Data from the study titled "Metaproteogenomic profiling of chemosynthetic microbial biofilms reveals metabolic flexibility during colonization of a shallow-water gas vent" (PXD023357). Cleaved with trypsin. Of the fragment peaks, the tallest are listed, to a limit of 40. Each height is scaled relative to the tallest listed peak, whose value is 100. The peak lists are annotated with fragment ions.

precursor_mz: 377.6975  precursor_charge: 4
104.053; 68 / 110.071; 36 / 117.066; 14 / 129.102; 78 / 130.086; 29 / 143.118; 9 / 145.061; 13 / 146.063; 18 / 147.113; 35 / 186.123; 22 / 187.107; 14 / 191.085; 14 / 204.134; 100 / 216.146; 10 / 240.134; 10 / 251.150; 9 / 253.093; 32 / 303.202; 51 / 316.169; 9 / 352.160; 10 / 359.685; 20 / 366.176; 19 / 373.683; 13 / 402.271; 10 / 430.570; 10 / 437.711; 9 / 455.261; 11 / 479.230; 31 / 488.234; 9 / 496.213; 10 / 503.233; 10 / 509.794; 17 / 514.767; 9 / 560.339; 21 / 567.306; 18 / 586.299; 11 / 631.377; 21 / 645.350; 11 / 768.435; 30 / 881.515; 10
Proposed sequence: no peptide assigned
Neutral mass: 1506.761 Da